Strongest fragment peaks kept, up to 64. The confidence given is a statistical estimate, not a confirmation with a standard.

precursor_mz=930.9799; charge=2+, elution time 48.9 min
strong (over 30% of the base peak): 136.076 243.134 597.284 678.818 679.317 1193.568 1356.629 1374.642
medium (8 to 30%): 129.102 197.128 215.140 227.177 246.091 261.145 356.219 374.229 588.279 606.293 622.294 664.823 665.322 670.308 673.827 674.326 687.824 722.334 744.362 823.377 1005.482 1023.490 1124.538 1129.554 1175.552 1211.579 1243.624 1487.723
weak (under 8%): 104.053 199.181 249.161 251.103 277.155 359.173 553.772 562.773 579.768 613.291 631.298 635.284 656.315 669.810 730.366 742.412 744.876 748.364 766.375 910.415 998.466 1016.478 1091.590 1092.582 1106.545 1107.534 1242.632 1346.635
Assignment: MNLPHETSLTSYILEL, 0.99
Modified residues: none
Elemental formula: C83H133N19O27S
Matched intensity: 75%
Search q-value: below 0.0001
Residues the ladder does not order: M1-N2, P4-E6, E15-L16
Fragment assignments: y2 = 261.145, y3 = 374.229, b2 = 246.091, b3 = 359.173, b6 = 722.334, b7 = 823.377, b8 = 910.415, b9 = 1023.490, b10 = 1124.538, b10++ = 562.773, b11 = 1211.579, b11++ = 606.293, b12 = 1374.642, b12++ = 687.824, b13 = 1487.723, b13++ = 744.362, y2-H2O = 243.134, y3-H2O = 356.219, b9-H2O = 1005.482, b10-H2O = 1106.545, b10-NH3 = 1107.534, b10-H2O++ = 553.772, b11-H2O = 1193.568, b11-H2O++ = 597.284, b12-H2O = 1356.629, b12-H2O++ = 678.818, b12-NH3++ = 679.317, a12 = 1346.635, internal LT-H2O = 197.128, internal IL-CO = 199.181, internal LT = 215.140, internal IL = 227.177, internal YI-CO = 249.161, internal SY = 251.103, internal YI = 277.155, internal PHETSL = 665.322, Imm-M = 104.053, Imm-Y = 136.076

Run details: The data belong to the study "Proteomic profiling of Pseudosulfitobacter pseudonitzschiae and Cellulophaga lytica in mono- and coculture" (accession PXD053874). Species in the dataset: Cellulophaga lytica and Pseudosulfitobacter pseudonitzschiae. Conditions of this sample: material: cells from agar colonies; medium: RMAR agar (1.2% agar). For digestion, trypsin was used. The instrument in this experiment was Orbitrap Exploris 480; ions were fragmented by HCD.